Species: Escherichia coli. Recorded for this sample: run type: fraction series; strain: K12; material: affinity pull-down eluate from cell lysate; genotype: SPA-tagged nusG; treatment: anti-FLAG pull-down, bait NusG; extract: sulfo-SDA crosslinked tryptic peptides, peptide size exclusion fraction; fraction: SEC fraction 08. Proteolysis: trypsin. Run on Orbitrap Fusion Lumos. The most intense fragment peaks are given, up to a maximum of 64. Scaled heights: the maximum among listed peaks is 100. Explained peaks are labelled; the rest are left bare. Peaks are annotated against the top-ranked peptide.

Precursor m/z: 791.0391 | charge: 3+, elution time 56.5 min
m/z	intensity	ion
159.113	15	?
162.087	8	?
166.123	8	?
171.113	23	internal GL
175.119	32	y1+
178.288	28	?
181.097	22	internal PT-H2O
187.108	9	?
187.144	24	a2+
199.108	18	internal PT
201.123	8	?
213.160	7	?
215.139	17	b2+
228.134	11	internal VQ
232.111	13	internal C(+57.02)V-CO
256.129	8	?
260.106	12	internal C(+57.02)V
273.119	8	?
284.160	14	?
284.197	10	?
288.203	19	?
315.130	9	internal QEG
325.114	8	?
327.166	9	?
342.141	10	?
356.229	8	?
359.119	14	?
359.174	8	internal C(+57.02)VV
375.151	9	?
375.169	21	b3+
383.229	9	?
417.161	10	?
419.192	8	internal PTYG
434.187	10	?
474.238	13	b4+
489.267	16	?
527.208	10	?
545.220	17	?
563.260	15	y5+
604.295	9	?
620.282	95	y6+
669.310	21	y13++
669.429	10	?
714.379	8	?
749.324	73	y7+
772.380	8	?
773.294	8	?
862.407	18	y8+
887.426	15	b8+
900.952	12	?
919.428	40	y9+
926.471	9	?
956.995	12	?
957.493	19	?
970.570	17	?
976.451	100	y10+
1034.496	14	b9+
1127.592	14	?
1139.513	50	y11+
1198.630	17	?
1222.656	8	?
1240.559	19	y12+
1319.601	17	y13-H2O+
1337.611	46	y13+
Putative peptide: TLC(+57.02)VVQEGFPTYGGLEGGAMER
Confidence: confident, 99%
Lower-ranked matches: n/a
Mods: carbamidomethylation on C3
Elemental formula: C102H159N27O34S2
Calculated monoisotopic mass: 2370.0984 Da
Mass error: -1.2 ppm
Intensity explained: 64%
Cleavages seen: 14 of 21
Protein match: Tryptophanase (tnaA, Q8XB34)
Protein positions: 296-317
Species: Escherichia coli
Measured neutral mass: 2370.095 Da